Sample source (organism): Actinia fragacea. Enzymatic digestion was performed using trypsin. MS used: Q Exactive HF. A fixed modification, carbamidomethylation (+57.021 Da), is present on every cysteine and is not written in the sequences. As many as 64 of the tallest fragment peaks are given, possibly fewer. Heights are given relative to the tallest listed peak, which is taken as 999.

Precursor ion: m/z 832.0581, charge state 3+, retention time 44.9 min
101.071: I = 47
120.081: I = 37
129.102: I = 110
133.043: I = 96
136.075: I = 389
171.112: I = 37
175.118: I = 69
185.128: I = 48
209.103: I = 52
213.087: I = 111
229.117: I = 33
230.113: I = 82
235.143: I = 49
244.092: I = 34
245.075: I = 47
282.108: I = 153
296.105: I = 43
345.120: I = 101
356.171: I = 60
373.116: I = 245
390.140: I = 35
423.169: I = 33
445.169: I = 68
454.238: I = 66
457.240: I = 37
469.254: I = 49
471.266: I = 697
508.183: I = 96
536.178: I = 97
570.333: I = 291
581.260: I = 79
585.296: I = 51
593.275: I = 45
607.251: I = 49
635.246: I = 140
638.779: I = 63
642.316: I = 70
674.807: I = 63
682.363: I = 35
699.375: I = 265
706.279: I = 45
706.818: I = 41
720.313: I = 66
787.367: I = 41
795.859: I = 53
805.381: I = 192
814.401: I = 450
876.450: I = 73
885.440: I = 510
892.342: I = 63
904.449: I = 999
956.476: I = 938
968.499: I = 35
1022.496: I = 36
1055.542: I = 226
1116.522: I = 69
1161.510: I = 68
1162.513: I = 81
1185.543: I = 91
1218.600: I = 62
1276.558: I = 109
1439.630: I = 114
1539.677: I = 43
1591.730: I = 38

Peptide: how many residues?
Residues: 23.

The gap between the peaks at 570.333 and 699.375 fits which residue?
The two peaks differ by 129.042; this matches glutamate (E), residue mass 129.043.

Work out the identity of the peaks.
ion	m/z
y1	175.118
y4	471.266
y5	570.333
y6	699.375
y7	814.401
y8	885.440
y9	956.476
y10	1055.542
y11	1218.600
y14(2+)	795.859
b5	457.240
b6	585.296
b7	642.316
b8	805.381
b9	904.449
b11	1116.522
b12	1276.558
b12(2+)	638.779
b13	1439.630
b13(2+)	720.313
y4-17	454.238
b8-18	787.367
a9	876.450
int VA	171.112
int PD	213.087
int EV	229.117
int DQ	244.092
int DE	245.075
int PDC	373.116
int CYV	423.169
int PDCY	536.178
int PDCYV	635.246
int PDCYVA	706.279
Q immonium	101.071
C(cam) immonium	133.043
Y immonium	136.075

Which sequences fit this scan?
#1 KAAADQGYVPDCYVAADEVPQAR, 99%

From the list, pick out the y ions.
y1, y4, y5, y6, y7, y8, y9, y10, y11 and y14.